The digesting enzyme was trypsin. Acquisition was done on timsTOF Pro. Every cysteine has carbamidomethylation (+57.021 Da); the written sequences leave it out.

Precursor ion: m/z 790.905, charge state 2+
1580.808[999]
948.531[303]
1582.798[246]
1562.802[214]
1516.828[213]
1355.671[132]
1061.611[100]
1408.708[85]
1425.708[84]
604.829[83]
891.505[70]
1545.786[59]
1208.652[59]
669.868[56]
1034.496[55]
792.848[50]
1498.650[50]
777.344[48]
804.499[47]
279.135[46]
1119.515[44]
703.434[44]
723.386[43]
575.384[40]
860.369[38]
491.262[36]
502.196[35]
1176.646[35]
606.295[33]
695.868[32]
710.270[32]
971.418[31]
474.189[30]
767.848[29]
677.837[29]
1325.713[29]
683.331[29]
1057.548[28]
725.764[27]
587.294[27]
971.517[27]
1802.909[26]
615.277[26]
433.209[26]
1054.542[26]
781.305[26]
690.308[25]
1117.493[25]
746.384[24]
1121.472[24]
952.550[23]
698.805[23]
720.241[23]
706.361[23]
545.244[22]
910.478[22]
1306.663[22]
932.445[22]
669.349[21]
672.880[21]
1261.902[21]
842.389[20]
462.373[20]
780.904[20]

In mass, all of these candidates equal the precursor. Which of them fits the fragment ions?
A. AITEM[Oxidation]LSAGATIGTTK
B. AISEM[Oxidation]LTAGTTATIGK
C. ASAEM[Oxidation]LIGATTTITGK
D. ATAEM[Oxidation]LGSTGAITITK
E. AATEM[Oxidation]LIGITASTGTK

ATAEM[Oxidation]LGSTGAITITK (D). Matching the b and y ions to the spectrum gives 0 for A, 0 for B, 0 for C, 12 for D and 6 for E.

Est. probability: 0.99
Identified fragments:
575.384,y5
703.434,y7
891.505,y9
948.531,y10
1061.611,y11
1208.652,y12
604.829,y12++
669.349,y13++
1408.708,y14
690.308,b7
777.344,b8
1119.515,b12
695.868,y14-H2O++
746.384,y15-H2O++
502.196,b5-H2O
615.277,b6-H2O
860.369,b9-H2O
1580.808,precursor